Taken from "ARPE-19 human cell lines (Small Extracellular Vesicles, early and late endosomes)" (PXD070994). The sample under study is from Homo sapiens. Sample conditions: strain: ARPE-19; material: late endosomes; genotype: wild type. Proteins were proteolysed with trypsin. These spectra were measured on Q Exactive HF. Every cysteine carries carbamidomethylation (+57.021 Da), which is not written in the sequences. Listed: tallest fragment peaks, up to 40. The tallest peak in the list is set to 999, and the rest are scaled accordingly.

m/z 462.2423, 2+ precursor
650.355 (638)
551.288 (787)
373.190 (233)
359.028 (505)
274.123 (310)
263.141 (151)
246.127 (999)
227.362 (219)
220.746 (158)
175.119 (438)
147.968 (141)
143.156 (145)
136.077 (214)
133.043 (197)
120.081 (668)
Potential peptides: {"CLVAASFR": "fairly confident, 90%"}
Theoretical neutral mass: 922.4695 Da
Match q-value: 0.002
Protein's organism: Homo sapiens
Precursor neutral mass: 922.470 Da
Residues the ladder does not order: C1-L2, A4-F7
Assigned peaks: 120.081 immonium F | 133.043 a1 | 175.119 y1 | 246.127 a2 | 274.123 b2 | 373.190 b3 | 551.288 y5 | 650.355 y6